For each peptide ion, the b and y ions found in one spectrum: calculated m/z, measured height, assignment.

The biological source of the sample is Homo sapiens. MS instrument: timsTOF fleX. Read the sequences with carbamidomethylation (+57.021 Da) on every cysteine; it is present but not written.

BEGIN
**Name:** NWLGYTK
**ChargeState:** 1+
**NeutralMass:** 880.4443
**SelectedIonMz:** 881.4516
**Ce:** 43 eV
Ion m/z	RelativeIntensity	assignment
411.224	4602	y(3)
414.214	2920	b(3)
468.245	6460	y(4)
471.235	4336	b(4)
581.329	10000	y(5)
634.298	3008	b(5)
735.346	8848	b(6)
767.409	4070	y(6)
END

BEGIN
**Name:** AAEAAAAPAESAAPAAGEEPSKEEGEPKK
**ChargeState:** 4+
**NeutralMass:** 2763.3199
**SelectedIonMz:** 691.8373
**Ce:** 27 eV
Ion m/z	RelativeIntensity	assignment
272.124	3059	b(3)
343.161	1141	b(4)
372.261	2876	y(3)
414.198	3152	b(5)
485.235	3972	b(6)
556.273	7808	b(7)
564.798	4841	y(10)^2
629.320	3926	y(11)^2
653.325	2283	b(8)
722.352	2922	y(13)^2
724.362	1735	b(9)
757.870	2832	y(14)^2
793.389	5068	y(15)^2
841.915	5527	y(16)^2
853.405	2466	b(10)
877.434	5479	y(17)^2
912.952	10000	y(18)^2
940.437	1553	b(11)
944.505	2832	y(8)
956.468	5386	y(19)^2
1011.474	2054	b(12)
1020.990	2693	y(20)^2
1082.511	913	b(13)
1105.035	822	y(22)^2
1128.589	2512	y(10)
END

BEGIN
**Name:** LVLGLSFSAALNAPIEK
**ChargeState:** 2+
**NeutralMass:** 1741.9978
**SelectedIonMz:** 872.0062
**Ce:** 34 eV
Ion m/z	RelativeIntensity	assignment
383.265	5171	b(4)
557.329	2247	y(5)
583.381	10000	b(6)
1247.663	4045	y(12)
1530.853	1011	y(15)
END

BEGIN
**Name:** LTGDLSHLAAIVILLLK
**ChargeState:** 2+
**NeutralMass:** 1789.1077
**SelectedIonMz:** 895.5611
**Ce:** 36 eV
Ion m/z	RelativeIntensity	assignment
500.271	4849	b(5)
599.449	10000	y(5)
1066.760	4646	y(10)
1304.757	3738	b(13)
1417.841	909	b(14)
END

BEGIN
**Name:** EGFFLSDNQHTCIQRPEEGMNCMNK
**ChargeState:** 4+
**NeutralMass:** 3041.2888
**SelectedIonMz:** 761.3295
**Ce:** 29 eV
Ion m/z	RelativeIntensity	assignment
481.208	6538	b(4)
594.292	1410	b(5)
910.394	10000	b(8)
1066.958	8975	y(17)^2
1225.009	7822	y(20)^2
END

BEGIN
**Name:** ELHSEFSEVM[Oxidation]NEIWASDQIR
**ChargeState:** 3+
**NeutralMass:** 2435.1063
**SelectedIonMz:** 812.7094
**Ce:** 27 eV
Ion m/z	RelativeIntensity	assignment
416.262	7939	y(3)
494.764	10000	y(8)^2
531.289	7627	y(4)
618.321	5981	y(5)
660.282	8555	b(11)^2
689.358	1134	y(6)
724.804	4949	b(12)^2
781.346	9590	b(13)^2
874.385	4741	b(14)^2
875.437	6802	y(7)
909.904	7012	b(15)^2
988.521	2166	y(8)
1131.505	5669	b(19)^2
END

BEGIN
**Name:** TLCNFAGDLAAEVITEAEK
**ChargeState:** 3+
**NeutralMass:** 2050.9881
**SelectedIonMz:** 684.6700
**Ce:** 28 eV
Ion m/z	RelativeIntensity	assignment
577.283	10000	y(5)
690.367	6362	y(6)
764.340	1136	b(7)
789.435	4092	y(7)
879.367	1477	b(8)
992.451	6479	b(9)
END

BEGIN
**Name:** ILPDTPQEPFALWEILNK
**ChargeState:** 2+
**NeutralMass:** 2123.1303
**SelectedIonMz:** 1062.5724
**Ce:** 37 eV
Ion m/z	RelativeIntensity	assignment
374.240	6460	y(3)
540.303	10000	b(5)
802.446	5103	y(6)
894.457	7290	b(8)
915.530	1146	y(7)
1230.688	3125	y(10)
END

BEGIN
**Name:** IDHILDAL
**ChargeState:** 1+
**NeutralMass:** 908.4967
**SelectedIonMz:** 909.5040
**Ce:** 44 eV
Ion m/z	RelativeIntensity	assignment
366.177	5405	b(3)
479.261	5317	b(4)
592.345	8110	b(5)
681.393	5947	y(6)
707.372	10000	b(6)
778.409	9370	b(7)
END

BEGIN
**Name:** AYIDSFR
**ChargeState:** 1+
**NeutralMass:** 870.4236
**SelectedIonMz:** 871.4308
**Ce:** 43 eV
Ion m/z	RelativeIntensity	assignment
235.108	10000	b(2)
322.187	928	y(2)
409.219	7524	y(3)
524.246	5054	y(4)
637.330	6289	y(5)
697.319	4021	b(6)
800.394	1031	y(6)
END

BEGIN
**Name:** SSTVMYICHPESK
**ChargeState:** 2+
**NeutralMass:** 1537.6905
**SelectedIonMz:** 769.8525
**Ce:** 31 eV
Ion m/z	RelativeIntensity	assignment
375.187	9258	b(4)
460.240	7036	y(4)
506.228	10000	b(5)
669.291	9507	b(6)
757.330	6421	y(6)
782.375	7285	b(7)
870.414	7158	y(7)
942.406	8149	b(8)
1033.477	4075	y(8)
1079.465	2346	b(9)
1164.518	7900	y(9)
END

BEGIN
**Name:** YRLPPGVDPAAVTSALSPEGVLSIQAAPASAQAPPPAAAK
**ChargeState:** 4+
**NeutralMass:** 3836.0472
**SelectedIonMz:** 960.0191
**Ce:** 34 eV
Ion m/z	RelativeIntensity	assignment
326.195	6836	y(7)^2
457.277	3235	y(5)
461.261	4265	y(10)^2
554.330	3015	y(6)
588.822	7939	y(13)^2
624.341	3823	y(14)^2
651.382	7280	y(7)
722.420	5000	y(8)
723.889	3896	y(16)^2
748.399	7354	b(15)^2
804.941	8896	b(16)^2
848.457	5513	b(17)^2
850.478	4192	y(9)
898.478	1912	b(8)
961.505	6104	b(19)^2
1008.547	3750	y(11)
1039.549	5664	b(21)^2
1071.581	8237	y(23)^2
1096.092	5737	b(22)^2
1115.097	3970	y(24)^2
1137.605	2646	b(11)
1139.608	4927	b(23)^2
1171.639	3604	y(25)^2
1176.637	8237	y(13)
1196.150	3896	b(24)^2
1247.674	7866	y(14)
1250.674	1838	y(27)^2
1318.711	4558	y(15)
1331.216	10000	b(27)^2
1421.769	662	y(31)^2
1495.790	5366	b(15)
1593.843	1471	b(33)^2
END

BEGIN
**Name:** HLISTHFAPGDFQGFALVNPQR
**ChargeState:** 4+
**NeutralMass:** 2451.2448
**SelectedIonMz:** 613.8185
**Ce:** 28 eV
Ion m/z	RelativeIntensity	assignment
400.230	9102	y(3)
454.243	7998	b(8)^2
514.273	9399	y(4)
531.280	5000	b(10)^2
552.314	6602	b(5)
588.793	6401	b(11)^2
613.342	900	y(5)
662.328	4700	b(12)^2
689.373	6499	b(6)
726.357	3101	b(13)^2
726.426	7002	y(6)
754.868	8398	b(14)^2
797.463	10000	y(7)
828.402	5898	b(15)^2
836.441	5000	b(7)
863.920	8101	b(16)^2
907.478	3201	b(8)
920.462	7500	b(17)^2
944.531	7100	y(8)
1001.553	900	y(9)
1176.580	3201	b(11)
END

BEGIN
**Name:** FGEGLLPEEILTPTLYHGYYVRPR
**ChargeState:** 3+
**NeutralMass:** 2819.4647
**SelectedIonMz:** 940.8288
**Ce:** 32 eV
Ion m/z	RelativeIntensity	assignment
504.245	8096	b(5)
617.329	10000	b(6)
714.382	4841	b(7)
761.402	3491	y(12)^2
843.425	5952	b(8)
868.468	1666	y(14)^2
1102.579	6191	y(18)^2
1159.121	2301	y(19)^2
END